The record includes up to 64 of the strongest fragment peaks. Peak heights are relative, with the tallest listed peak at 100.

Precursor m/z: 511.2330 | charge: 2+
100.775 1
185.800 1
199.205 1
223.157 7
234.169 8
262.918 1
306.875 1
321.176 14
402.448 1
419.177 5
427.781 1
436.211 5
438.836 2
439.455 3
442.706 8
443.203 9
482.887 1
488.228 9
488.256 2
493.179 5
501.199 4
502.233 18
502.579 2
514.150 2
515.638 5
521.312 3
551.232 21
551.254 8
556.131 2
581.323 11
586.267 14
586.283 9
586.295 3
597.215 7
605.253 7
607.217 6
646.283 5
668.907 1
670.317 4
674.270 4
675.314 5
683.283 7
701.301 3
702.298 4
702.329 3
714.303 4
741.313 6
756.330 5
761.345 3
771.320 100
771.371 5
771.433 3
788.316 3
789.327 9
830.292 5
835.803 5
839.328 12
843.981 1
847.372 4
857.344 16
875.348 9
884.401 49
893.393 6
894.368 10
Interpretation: HIGYDDSSK
Confidence: confident
Could also be: n/a
PTMs: none; Monoisotopic mass: 1020.4512 Da; Precursor mass error: +0.2 ppm; Matched intensity: 56%; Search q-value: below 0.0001; Stretches of unproven order: none
Assigned peaks:
- 321.176: y3
- 436.211: y4
- 551.232: y5
- 714.303: y6
- 771.320: y7
- 884.401: y8
- 442.706: y8²⁺
- 586.267: b5
- 701.301: b6
- 788.316: b7
- 875.348: b8
- 419.177: y4-NH3
- 683.283: b6-H2O
- 857.344: b8-H2O
- 223.157: a2
- 502.233: precursor-H2O²⁺

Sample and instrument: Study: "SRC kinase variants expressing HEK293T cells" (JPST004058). The sample under study is from Homo sapiens. Sample details: strain: HEK293T; material: cell lysate; extract: TiO2 phosphopeptide enrichment; genotype: GFP only (control). For digestion, trypsin was used.